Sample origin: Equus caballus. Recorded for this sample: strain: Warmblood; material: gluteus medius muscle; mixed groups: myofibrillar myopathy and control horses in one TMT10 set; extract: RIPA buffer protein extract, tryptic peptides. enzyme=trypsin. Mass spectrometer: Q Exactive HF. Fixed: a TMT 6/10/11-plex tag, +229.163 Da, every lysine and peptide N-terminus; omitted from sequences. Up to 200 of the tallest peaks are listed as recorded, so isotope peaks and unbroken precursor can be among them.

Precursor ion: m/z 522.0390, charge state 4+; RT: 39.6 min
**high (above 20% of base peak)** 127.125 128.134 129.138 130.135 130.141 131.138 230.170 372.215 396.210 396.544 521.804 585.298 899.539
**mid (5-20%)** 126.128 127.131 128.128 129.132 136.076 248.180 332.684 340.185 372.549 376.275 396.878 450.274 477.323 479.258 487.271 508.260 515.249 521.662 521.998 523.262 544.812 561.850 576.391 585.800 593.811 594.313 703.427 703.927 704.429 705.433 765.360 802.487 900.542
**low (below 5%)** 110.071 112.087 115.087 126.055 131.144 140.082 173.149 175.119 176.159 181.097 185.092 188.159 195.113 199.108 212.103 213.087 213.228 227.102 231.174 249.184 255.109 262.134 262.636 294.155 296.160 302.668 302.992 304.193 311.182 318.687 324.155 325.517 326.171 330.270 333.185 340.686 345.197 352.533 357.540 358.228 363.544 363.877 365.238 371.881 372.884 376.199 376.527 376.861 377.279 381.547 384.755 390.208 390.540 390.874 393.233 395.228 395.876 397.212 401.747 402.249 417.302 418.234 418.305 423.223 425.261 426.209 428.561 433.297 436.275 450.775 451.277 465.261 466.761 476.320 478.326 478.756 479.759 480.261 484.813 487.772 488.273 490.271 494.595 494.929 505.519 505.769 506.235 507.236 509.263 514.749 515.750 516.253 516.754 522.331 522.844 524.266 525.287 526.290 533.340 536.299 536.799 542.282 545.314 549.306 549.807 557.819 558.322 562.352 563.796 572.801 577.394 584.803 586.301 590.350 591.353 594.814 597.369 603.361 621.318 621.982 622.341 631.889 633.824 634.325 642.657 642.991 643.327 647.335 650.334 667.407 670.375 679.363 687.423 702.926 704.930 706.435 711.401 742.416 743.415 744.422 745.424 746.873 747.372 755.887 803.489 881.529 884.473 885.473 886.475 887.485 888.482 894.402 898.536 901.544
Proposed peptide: YDRPGRPDPPEVTK (prob. 99%)
Mods: only the fixed ones
Bond coverage: 11 of 13
Organism: Equus caballus
Precursor neutral mass: 2084.127 Da
Matched peaks: 396.210 b8+++; 396.544 b8+++ 13C; 130.141 reporter ion; 130.135 reporter ion; 899.539 y6+; 129.138 reporter ion; 128.134 reporter ion; 127.125 reporter ion; 585.298 b8-NH3++; 230.170 whole tag; 131.138 reporter ion; 477.323 y2+; 129.132 reporter ion; 128.128 reporter ion; 593.811 b8++; 126.128 reporter ion; 376.275 y1+; 576.391 y3+; 585.800 b8-NH3++ 13C; 802.487 y5+; 508.260 b2+; 523.262 PGRPD internal; 127.131 reporter ion; 332.684 b3++; 900.542 y6+ 13C; 396.878 b8+++ 13C2; 479.258 b6-NH3++; 594.313 b8++ 13C; 450.274 y6++; 705.433 y4+; 136.076 immonium Y; 227.102 PE internal; 324.155 PPE internal; 401.747 y5++; 393.233 b1+; 478.326 y2+ 13C; 524.266 PGRPD internal 13C; 450.775 y6++ 13C; 803.489 y5+ 13C; 479.759 b6-NH3++ 13C; 586.301 b8-NH3++ 13C2; 199.108 PE-CO internal; 647.335 b3-NH3+; 423.223 PPEV internal; 325.517 b6+++; 633.824 b9-NH3++; 687.423 y4-H2O+; 112.087 immonium R-NH3; 577.394 y3+ 13C; 509.263 b2+ 13C; 706.435 y4+ 13C; 365.238 a1+; 426.209 DRPG internal; 213.087 PD internal; 536.299 b7++; 195.113 PP internal; 594.814 b8++ 13C2; 428.561 b9+++; 377.279 y1+ 13C; 333.185 b3++ 13C; 634.325 b9-NH3++ 13C; 584.803 b8-H2O++; 311.182 RPG internal; 901.544 y6+ 13C2; 395.228 y12++++; 746.873 b11-NH3++; 402.249 y5++ 13C; 231.174 whole tag 13C; 131.144 reporter ion; 711.401 y11++; 326.171 PEV internal; 480.261 b6-NH3++ 13C2; 881.529 y6-H2O+; 185.092 PD-CO internal; 397.212 b8+++ 13C3; 536.799 b7++ 13C; 747.372 b11-NH3++ 13C